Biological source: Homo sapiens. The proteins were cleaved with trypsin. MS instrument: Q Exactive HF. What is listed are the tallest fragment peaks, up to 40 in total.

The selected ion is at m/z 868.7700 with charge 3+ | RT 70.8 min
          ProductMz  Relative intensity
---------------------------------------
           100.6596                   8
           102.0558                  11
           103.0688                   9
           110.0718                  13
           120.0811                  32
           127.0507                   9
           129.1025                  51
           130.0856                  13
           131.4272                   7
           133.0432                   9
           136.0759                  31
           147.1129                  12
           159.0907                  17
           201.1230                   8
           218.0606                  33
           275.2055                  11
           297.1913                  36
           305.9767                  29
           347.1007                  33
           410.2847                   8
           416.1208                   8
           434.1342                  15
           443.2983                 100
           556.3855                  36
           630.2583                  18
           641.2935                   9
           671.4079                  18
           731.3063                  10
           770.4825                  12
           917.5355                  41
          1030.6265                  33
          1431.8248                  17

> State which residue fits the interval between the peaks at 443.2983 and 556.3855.
The step is 113.0872; leucine or isoleucine (L/I) has residue mass 113.0841 and matches it.

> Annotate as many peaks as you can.
  102.0558 immonium E
  120.0811 immonium F
  129.1025 y1-H2O
  130.0856 y1-NH3
  133.0432 a1
  147.1129 y1
  159.0907 immonium W
  201.1230 internal SL
  218.0606 b2
  275.2055 y2
  297.1913 internal PAK
  347.1007 b3
  416.1208 b4-H2O
  434.1342 b4
  443.2983 y4
  556.3855 y5
  630.2583 b6
  641.2935 internal PVWEE
  671.4079 y6
  770.4825 y7
  917.5355 y8
  1030.6265 y9
  1431.8248 y13

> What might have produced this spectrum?
C(+57.02)GESPVWEEVSNSLLFVDIPAKK
Assignment confidence: 99%

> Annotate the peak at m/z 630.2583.
The ion b6 gives the peak at m/z 630.2583; it corresponds to the first 6 residues (CGESPV), charge 1+.

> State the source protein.
Regucalcin (RGN, Q15493), residues 16 to 38.

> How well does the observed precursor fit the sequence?
Expected m/z 868.7720; deviation -2.3 ppm.